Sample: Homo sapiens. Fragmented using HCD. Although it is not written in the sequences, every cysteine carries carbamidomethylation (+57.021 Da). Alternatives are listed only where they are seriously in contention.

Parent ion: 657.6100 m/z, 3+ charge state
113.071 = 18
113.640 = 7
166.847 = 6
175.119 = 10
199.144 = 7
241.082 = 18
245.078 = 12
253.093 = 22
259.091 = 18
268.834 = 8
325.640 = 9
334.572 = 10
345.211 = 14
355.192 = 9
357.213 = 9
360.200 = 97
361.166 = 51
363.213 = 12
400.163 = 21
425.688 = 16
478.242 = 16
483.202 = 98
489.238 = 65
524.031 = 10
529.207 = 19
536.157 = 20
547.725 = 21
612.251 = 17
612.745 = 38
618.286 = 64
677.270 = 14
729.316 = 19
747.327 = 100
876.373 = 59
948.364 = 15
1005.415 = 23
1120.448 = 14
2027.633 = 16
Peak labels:
mz,ion
175.119,y1
241.082,internal EE-H2O
245.078,internal DE
253.093,internal HD
259.091,internal EE
360.200,y3
489.238,y4
612.745,b10 2+
618.286,y5
677.270,b11 2+
729.316,y6-H2O
747.327,y6
876.373,y7
1005.415,y8
1120.448,y9
Proposed peptide: LIHDQDEDEEEEEGQR, probability 90%
PTMs: none | Elemental formula: C78H119N23O37 | Precursor mass error: -2.8 ppm | Matched intensity: 57% | Backbone bonds with an ion: 8 of 15 | From protein: NSFL1 cofactor p47 (NSFL1C, Q9UNZ2) | Location: 78-93 | Neutral mass: 1969.808 Da